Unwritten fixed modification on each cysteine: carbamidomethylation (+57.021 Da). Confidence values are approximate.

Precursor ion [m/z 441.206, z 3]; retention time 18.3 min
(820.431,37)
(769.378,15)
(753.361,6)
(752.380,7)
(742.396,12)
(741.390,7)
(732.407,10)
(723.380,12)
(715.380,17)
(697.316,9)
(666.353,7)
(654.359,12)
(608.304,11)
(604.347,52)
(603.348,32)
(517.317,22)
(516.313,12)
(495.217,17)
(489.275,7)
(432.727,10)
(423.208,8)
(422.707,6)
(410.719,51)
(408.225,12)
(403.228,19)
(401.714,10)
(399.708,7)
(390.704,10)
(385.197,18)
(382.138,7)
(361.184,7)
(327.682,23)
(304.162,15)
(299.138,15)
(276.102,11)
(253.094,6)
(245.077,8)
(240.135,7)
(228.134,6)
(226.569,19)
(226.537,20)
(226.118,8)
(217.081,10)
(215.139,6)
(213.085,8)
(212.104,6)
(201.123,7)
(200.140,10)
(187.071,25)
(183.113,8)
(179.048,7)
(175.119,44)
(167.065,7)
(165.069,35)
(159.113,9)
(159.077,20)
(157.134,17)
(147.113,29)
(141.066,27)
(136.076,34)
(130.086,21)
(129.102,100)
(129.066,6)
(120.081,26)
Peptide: ADEGEPGTFKDR 85%
Mods: none | Formula: C55H84N16O22 | Calculated monoisotopic mass: 1320.5946 Da | Share of listed intensity explained: 22% | Source protein: NADH:ubiquinone oxidoreductase, NADH-binding (51 kD) subunit (Ferpe_1116, H9UCH4) | Protein positions: 185-196 | Observed mass: 1320.596 Da
Peaks accounted for: 120.081 is imm F | 159.077 is a2 | 175.119 is y1 | 187.071 is b2 | 401.714 is y7-H2O(2+) | 410.719 is y7(2+) | 666.353 is y5 | 723.380 is y6 | 820.431 is y7

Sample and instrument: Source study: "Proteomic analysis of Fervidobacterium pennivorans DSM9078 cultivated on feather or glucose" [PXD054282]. Organism: Fervidobacterium pennivorans DSM 9078. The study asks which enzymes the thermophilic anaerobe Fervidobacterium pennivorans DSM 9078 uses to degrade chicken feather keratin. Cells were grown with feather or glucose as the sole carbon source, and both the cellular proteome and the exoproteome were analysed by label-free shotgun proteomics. The protein sample was treated with trypsin for digestion. Instrument used: Orbitrap Exploris 480.